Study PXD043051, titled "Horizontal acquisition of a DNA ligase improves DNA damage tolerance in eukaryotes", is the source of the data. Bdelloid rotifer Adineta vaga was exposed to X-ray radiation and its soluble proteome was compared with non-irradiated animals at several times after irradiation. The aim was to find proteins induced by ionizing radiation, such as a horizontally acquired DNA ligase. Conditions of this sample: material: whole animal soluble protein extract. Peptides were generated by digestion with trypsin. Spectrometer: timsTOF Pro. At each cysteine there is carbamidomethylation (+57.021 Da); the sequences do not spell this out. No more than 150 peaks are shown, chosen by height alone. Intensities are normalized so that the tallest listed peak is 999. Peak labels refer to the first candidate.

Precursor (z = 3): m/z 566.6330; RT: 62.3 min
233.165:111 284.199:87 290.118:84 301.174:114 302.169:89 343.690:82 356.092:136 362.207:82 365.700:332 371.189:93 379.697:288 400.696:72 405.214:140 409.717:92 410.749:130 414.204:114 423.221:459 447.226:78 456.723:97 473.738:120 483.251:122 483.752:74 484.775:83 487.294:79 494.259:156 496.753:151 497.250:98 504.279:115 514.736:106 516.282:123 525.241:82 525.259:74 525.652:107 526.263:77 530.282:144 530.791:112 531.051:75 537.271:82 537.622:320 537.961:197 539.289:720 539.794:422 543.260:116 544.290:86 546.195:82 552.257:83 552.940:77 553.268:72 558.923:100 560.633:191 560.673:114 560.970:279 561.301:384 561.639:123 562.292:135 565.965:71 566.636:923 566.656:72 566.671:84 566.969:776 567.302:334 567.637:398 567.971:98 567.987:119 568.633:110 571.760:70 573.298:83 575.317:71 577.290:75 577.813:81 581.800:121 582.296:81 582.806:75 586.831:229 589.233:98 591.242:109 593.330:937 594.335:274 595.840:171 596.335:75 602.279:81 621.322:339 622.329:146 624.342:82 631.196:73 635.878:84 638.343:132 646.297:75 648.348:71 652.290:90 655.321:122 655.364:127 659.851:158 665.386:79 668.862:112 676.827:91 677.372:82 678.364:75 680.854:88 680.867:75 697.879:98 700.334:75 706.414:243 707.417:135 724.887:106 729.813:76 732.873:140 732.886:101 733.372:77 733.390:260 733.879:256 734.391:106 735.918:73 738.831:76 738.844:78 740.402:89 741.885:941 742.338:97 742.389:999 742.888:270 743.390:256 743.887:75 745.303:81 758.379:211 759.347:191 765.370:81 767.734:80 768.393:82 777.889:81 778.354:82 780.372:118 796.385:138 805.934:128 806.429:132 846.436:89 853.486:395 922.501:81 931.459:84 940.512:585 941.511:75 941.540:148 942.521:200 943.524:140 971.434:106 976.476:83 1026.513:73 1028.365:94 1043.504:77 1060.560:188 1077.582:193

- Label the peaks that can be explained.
  284.199 -> internal IGL | 371.189 -> b6-NH3++ | 379.697 -> b6++ | 405.214 -> y3-H2O | 414.204 -> b7-H2O++ | 423.221 -> y3 | 447.226 -> internal GLFE | 496.753 -> b8++ | 497.250 -> b8++ isotope | 530.282 -> y9-H2O++ | 537.622 -> y13+++ | 537.961 -> y13+++ isotope | 539.289 -> y9++ | 539.794 -> y9++ isotope | 543.260 -> internal EYIH | 544.290 -> b9-H2O++ | 560.633 -> precursor-H2O+++ | 560.970 -> precursor-NH3+++ | 561.301 -> precursor-NH3+++ isotope | 561.639 -> precursor-NH3+++ 2nd isotope | 566.636 -> precursor+++ | 566.969 -> precursor+++ isotope | 567.302 -> precursor+++ 2nd isotope | 567.637 -> precursor+++ 3rd isotope | 575.317 -> y5-H2O | 581.800 -> b10++ | 582.296 -> b10++ isotope | 586.831 -> y10-H2O++ | 593.330 -> y5 | 594.335 -> y5 isotope | 595.840 -> y10++ | 621.322 -> b5 | 622.329 -> b5 isotope | 638.343 -> b11++ | 668.862 -> y11-NH3++ | 677.372 -> y11++ | 706.414 -> y6 | 707.417 -> y6 isotope | 732.886 -> y12-H2O++ | 741.885 -> y12++ | 742.389 -> y12++ isotope | 742.888 -> y12++ 2nd isotope | 743.390 -> y12++ 3rd isotope | 758.379 -> b6 | 805.934 -> y13++ | 806.429 -> y13++ isotope | 853.486 -> y7 | 922.501 -> y8-H2O | 940.512 -> y8 | 941.511 -> y8 isotope | 1060.560 -> y9-NH3 | 1077.582 -> y9

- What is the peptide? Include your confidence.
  {"SKEYIHSFIGLFEK": 0.99}